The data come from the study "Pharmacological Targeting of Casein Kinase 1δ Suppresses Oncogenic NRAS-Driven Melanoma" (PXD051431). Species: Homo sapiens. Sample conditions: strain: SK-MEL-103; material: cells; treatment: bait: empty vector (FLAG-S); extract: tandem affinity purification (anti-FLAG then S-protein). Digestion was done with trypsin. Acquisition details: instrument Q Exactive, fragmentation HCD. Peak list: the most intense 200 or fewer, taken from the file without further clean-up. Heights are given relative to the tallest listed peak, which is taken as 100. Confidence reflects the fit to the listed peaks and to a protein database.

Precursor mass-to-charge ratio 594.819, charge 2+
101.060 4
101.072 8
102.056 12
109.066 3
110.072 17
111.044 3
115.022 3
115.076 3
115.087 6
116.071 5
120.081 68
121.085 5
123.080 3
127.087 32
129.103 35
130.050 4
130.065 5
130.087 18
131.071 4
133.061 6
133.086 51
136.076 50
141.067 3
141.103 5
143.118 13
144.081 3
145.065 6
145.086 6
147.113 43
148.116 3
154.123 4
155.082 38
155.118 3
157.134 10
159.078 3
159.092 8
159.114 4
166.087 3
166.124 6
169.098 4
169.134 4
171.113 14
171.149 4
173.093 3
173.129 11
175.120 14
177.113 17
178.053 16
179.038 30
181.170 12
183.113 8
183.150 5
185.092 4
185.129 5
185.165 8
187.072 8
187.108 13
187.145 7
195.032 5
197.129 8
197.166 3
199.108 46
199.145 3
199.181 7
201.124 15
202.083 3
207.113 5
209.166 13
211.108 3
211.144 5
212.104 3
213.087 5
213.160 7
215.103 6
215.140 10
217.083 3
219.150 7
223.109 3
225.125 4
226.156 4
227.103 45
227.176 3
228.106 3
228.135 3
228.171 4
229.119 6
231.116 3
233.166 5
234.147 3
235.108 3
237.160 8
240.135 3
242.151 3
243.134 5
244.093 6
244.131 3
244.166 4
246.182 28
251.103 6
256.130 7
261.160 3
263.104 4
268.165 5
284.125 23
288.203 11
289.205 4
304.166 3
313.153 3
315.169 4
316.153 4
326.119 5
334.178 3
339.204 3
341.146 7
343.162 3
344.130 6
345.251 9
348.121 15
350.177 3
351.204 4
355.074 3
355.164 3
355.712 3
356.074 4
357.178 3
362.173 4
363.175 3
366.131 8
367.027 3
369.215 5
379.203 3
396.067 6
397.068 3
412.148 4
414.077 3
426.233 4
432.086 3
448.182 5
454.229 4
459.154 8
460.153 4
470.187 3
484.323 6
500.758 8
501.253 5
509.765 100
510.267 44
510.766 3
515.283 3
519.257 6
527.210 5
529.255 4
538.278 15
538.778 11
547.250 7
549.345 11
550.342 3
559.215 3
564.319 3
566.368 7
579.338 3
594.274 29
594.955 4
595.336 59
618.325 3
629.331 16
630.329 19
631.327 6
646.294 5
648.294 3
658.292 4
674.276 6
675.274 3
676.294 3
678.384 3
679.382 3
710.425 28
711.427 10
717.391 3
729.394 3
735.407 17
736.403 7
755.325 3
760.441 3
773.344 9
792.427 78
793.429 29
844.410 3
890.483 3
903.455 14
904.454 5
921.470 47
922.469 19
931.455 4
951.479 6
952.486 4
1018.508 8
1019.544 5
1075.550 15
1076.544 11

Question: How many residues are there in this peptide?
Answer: Its length is 12 residues.

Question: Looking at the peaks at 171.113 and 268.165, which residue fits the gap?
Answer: Difference 97.052, in line with proline (P) (residue mass 97.053).

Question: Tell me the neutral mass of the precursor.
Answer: Taking the proton mass 1.00728 off the m/z and then multiplying by 2 gives 1187.623 Da.

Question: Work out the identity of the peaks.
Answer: 147.113 [y1 +K], 246.182 [y2 +V], 345.251 [y3 +V], 549.345 [y5 +GF], 678.384 [y6 +E], 735.407 [y7 +G], 792.427 [y8 +G], 921.470 [y9 +E], 1018.508 [y10 +P], 509.765 [y10^2], 1075.550 [y11 +G], 538.278 [y11^2], 171.113 [b2 +LG], 268.165 [b3 +P], 454.229 [b5 +EG], 129.103 [y1-H2O], 130.087 [y1-NH3], 228.171 [y2-H2O], 717.391 [y7-H2O], 903.455 [y9-H2O], 500.758 [y10-H2O^2], 501.253 [y10-NH3^2], 379.203 [b4-H2O], 143.118 [a2], 426.233 [a5], 244.093 [int(EGG)], 284.125 [int(GPE)], 304.166 [int(GFV)], 341.146 [int(GPEG)], 470.187 [int(PEGGE)], 527.210 [int(PEGGEG)], 102.056 [immonium E], 120.081 [immonium F], 121.085 [immonium F+i], 148.116 [y1+i], 510.267 [y10^2+i], 510.766 [y10^2+2i], 538.778 [y11^2+i], 679.382 [y6+i], 793.429 [y8+i], 904.454 [y9-H2O+i], 922.469 [y9+i], 1076.544 [y11+i]

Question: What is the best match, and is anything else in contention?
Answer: LGPEGGEGFVVK (confidence 99%)

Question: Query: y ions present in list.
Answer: y1, y2, y3, y5, y6, y7, y8, y9, y10 and y11.

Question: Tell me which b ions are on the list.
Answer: b2, b3 and b5.

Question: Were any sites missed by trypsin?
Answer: There are none.

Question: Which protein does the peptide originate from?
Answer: Heterogeneous nuclear ribonucleoprotein F (HNRNPF, P52597), residues 3 to 14.